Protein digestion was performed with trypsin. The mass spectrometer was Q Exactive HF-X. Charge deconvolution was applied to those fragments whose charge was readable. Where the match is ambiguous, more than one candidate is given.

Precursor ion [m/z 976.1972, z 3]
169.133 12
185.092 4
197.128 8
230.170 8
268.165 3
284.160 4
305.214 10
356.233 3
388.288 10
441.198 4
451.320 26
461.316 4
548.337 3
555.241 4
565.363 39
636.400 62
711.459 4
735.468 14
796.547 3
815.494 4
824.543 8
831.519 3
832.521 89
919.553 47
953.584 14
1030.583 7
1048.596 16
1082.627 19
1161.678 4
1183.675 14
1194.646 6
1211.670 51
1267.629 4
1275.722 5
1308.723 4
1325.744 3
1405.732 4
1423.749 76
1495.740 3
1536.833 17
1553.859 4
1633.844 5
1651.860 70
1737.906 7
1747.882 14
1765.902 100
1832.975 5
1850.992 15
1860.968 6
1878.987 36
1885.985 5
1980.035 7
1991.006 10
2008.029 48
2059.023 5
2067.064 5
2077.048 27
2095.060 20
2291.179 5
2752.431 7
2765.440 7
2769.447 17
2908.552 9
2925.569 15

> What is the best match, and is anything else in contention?
(+304.21)-RLHIEEEPDLDNLESPVANK(+304.21)
Reliability: almost certain

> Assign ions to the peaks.
1765.902 [b12], 832.521 [y5], 1423.749 [b9], 1651.860 [b11], 636.400 [y3], 1211.670 [b7], 2008.029 [b14], 919.553 [y6], 565.363 [y2], 1878.987 [b13], 2077.048 [b15-H2O], 451.320 [y1], 2095.060 [b15], 1082.627 [b6], 1536.833 [b10], 1048.596 [y7], 1850.992 [a13], 1747.882 [b12-H2O], 953.584 [b5], 735.468 [y4], 1183.675 [a7], 169.133 [int PV-CO], 1991.006 [b14-NH3], 305.214 [intact tag], 824.543 [b4], 197.128 [int PV], 1980.035 [a14], 1737.906 [a12], 1030.583 [y7-H2O], 1860.968 [b13-H2O], 1194.646 [b7-NH3], 2067.064 [a15], 1275.722 [y9], 1633.844 [b11-H2O], 2291.179 [b17], 441.198 [int PDLD], 1308.723 [b8], 1405.732 [b9-H2O], 711.459 [b3], 185.092 [int SP], 461.316 [b1], 1161.678 [y8], 284.160 [int SPV], 555.241 [int PDLDN], 815.494 [y5-NH3], 548.337 [y2-NH3], 796.547 [a4], 268.165 [int PVA], 356.233 [b3++]

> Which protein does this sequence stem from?
Sorbin and SH3 domain-containing protein 2 isoform X1 (SORBS2, A0A9F5MUI1), residues 1087 to 1106.

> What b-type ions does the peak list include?
b1, b3, b4, b5, b6, b7, b8, b9, b10, b11, b12, b13, b14, b15 and b17.

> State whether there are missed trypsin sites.
It contains 1, located after R1.